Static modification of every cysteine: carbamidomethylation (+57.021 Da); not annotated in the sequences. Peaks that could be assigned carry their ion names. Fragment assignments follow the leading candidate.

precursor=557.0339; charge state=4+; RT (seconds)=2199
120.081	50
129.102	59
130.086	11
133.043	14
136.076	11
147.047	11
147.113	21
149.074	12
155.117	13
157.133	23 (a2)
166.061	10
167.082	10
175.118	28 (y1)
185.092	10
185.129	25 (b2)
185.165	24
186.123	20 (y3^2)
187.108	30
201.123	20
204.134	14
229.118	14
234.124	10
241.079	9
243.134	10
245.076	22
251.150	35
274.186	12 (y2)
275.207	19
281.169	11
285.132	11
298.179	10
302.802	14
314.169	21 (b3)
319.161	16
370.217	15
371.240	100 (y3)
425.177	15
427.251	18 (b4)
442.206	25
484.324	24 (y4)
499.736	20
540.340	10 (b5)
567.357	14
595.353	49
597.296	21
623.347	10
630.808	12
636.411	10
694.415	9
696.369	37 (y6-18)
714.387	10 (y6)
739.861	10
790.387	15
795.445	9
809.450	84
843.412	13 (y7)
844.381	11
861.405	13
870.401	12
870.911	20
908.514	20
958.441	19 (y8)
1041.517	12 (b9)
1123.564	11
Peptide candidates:
1. ALEILQEEDLIDEDDIPVR (near certain)
Chemical formula: C96H157N23O37; Calculated monoisotopic mass: 2224.1111 Da; Mass error: -2.1 ppm; Matched intensity: 29%; Backbone bonds with an ion: 12 of 18; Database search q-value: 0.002

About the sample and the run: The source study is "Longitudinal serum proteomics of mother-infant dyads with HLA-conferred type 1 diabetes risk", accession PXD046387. organism=Homo sapiens. The protease here was trypsin. The peptide ions were fragmented by HCD; the mass spectrometer was Q Exactive HF.